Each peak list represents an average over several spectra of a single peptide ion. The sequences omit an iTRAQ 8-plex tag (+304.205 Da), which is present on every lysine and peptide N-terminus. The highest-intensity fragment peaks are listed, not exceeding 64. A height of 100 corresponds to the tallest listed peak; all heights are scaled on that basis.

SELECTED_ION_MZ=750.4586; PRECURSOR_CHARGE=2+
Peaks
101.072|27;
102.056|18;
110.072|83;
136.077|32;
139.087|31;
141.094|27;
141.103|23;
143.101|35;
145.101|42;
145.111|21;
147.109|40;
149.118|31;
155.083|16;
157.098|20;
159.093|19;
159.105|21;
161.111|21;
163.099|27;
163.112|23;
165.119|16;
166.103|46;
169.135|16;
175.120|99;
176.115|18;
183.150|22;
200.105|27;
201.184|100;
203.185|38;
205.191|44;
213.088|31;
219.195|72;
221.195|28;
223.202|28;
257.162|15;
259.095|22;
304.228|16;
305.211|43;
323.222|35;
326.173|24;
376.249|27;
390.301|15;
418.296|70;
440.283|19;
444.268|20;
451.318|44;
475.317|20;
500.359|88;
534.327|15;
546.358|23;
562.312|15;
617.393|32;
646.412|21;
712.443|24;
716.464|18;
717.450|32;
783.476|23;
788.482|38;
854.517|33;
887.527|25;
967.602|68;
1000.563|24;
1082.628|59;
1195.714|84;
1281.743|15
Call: LDLAAPDIIVR
ID confidence: very strong
PTMs: only the fixed ones
Formula: C61[13C]7H118N17[15N]O19
Calculated mass: 1498.9026 Da
Intensity explained: 31%
Ions assigned:
y1 175.120
y2-NH3 257.162
whole tag 305.211
int PDI 326.173
a1 390.301
b1 418.296
y4 500.359
b3 646.412
y6 712.443
b4 717.450
y7 783.476
b5 788.482
y8 854.517
y9 967.602
b7 1000.563
y10 1082.628

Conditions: Sample organism: Escherichia coli. Fragment ions were generated by HCD.